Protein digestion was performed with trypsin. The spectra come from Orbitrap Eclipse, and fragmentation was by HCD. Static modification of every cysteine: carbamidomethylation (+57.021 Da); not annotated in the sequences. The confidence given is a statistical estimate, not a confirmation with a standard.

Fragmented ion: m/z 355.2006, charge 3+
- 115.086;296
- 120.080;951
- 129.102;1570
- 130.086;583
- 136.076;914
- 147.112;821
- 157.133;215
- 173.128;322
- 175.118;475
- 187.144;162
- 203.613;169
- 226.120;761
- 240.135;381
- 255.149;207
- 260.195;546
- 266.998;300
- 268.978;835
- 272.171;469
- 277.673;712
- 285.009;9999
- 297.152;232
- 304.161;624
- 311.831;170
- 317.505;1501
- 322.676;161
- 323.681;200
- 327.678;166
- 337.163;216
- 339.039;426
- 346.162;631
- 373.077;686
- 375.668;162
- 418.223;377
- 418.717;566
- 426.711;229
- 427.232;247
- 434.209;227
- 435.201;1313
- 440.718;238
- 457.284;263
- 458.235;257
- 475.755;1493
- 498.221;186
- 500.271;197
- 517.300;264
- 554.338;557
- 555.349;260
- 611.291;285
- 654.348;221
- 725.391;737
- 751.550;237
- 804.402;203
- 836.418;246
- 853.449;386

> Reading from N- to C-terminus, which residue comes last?
Lysine (K).

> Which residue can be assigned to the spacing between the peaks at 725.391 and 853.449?
Peak-to-peak difference 128.058; matches glutamine (Q), residue mass 128.059.

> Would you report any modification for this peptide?
Negative.

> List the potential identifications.
LPQAHQELK, near certain, 99%

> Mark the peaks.
129.102 [y1-H2O] | 130.086 [y1-NH3] | 147.112 [y1] | 260.195 [y2] | 297.152 [int(PQA)] | 317.505 [y8 3+] | 327.678 [y5 2+] | 337.163 [int(QAH)] | 418.223 [y7-H2O 2+] | 418.717 [y7-NH3 2+] | 427.232 [y7 2+] | 475.755 [y8 2+] | 500.271 [y4-NH3] | 517.300 [y4] | 654.348 [y5] | 725.391 [y6] | 804.402 [b7] | 836.418 [y7-NH3] | 853.449 [y7]